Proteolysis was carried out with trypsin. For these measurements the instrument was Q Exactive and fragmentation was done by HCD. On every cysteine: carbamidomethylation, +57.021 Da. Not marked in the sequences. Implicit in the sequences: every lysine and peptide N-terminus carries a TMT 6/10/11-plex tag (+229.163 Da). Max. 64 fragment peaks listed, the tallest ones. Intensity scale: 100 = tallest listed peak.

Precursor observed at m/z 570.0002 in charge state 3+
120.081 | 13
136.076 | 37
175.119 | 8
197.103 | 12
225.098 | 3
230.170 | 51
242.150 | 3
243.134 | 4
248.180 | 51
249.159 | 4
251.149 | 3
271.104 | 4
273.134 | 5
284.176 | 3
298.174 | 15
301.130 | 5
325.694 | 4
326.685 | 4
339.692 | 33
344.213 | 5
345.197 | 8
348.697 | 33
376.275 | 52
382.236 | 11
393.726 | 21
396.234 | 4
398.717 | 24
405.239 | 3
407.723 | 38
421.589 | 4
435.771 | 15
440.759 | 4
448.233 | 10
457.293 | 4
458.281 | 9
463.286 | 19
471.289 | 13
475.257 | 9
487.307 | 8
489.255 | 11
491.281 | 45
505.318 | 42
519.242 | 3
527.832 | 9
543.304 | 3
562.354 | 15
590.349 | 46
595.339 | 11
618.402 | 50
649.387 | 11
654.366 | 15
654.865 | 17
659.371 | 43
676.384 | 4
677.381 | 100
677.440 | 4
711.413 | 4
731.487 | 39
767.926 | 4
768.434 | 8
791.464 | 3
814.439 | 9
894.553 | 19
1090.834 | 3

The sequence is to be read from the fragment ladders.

The uncharged mass of the precursor at m/z 570.0002 (3+) is 1706.979 Da.

The y-ion series, read from the C-terminus, with a start of 19.018 (water plus a proton):
y1 376.275: +357.257 = K(+229.16)
y2 505.318: +129.043 = E
y3 618.402: +113.084 = L/I
y4 731.487: +113.085 = L/I
y5 894.553: +163.066 = Y
What remains between the final y ion and the whole peptide (MH+)? 813.43 = an unresolved gap

b series | from N-terminus | start H+ (1.007):
b? 344.213: +343.206 = a gap consistent with N, or G + G, after taking off the terminal +229.16
b? 491.281: +147.068 = F
b? 590.349: +99.068 = V
b? 677.381: +87.032 = S
b? 814.439: +137.058 = H

From these steps alone: <gap 343.206>FVSHYLLEK. L is written for L/I.

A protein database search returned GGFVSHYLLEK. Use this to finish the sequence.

Gap 343.206 -> [TMT6plex]-GG (343.206)
Whole peptide: calculated 1706.976 Da, measured 1706.979.

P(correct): 99%
Peak labels:
y1 376.275
y2 505.318
y3 618.402
y4 731.487
y5 894.553
b2 344.213
b3 491.281
b4 590.349
b5 677.381
b6 814.439
b6 2+ 407.723
b7 2+ 489.255
y2-H2O 487.307
b5-H2O 659.371
b6-H2O 2+ 398.717
a3 463.286
a4 562.354
a5 649.387
internal SH-CO 197.103
internal SH 225.098
internal LE 243.134
internal HY-CO 273.134
internal HY 301.130
imm(F) 120.081
imm(Y) 136.076
cleaved tag 230.170